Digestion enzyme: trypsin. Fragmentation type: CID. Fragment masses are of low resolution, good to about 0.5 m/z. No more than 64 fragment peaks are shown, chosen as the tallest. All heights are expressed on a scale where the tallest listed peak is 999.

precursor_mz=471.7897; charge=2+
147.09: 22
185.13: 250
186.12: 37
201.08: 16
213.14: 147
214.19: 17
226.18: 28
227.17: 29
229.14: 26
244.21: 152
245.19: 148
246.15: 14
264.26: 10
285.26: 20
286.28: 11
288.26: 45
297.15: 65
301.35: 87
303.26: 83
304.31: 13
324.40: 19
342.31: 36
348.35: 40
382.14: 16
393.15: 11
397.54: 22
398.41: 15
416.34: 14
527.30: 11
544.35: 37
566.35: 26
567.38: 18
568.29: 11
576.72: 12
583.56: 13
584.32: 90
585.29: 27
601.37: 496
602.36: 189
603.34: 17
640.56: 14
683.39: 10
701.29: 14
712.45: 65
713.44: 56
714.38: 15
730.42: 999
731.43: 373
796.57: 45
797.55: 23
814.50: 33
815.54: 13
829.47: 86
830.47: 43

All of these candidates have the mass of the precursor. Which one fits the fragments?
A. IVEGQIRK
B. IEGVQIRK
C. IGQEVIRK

IVEGQIRK, listed as A. Matched b and y fragment ions: 14 for A, 9 for B and 8 for C.

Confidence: 99%
Fragment assignments: y6 = 730.42, y5 = 601.37, y6 13C = 731.43, a2 = 185.13, y5 13C = 602.36, b2 = 213.14, y5-NH3 = 584.32, y5++ = 301.35, y7 = 829.47, y2 = 303.26, y6-H2O = 712.45, b7 = 796.57, y7 13C = 830.47, y4 = 544.35, b3 = 342.31, y5-NH3 13C = 585.29, b7 13C = 797.55, y1 = 147.09